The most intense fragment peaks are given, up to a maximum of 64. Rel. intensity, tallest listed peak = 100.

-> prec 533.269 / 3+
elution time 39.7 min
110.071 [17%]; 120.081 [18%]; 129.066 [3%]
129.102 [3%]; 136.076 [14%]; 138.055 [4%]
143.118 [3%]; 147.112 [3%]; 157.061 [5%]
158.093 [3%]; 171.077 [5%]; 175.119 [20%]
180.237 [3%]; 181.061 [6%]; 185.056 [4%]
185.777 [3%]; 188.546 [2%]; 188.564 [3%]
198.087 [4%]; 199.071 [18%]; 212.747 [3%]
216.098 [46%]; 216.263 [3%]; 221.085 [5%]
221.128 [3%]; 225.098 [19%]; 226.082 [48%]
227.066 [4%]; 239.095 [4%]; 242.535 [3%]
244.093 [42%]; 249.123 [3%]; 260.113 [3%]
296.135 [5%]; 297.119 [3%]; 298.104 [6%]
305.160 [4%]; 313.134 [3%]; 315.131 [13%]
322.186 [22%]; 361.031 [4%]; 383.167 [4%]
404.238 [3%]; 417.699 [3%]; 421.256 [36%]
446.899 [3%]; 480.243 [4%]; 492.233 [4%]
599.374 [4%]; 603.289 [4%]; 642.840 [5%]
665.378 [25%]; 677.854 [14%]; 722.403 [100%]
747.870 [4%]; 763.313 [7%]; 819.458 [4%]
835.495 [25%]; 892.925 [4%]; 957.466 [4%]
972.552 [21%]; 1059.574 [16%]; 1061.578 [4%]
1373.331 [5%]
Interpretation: NEASHSHLGMLVFR (confident, 99%)
Modifications: none | Elemental formula: C69H108N22O20S | Calculated monoisotopic mass: 1596.7831 Da | Intensity explained: 75% | Bond coverage: 10 of 13 | From protein: Chondroitin sulfate N-acetylgalactosaminyltransferase 2 (CSGALNACT2, Q8N6G5) | Order not shown by the fragments: N1-E2, S4-H5, M10-L11
Assigned peaks:
110.07  imm(H)
120.08  imm(F)
158.09  y1-NH3
175.12  y1
216.10  a2
225.10  internal-SH
226.08  b2-H2O
227.07  b2-NH3
244.09  b2
296.14  internal-ASH
297.12  b3-H2O
298.10  b3-NH3
305.16  y2-NH3
315.13  b3
322.19  y2
383.17  internal-ASHS
421.26  y3
665.38  y5
677.85  y12^2
722.40  y6
763.31  b7
835.50  y7
972.55  y8
1059.57  y9

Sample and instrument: Biological source: Homo sapiens. Fragmentation was carried out by HCD.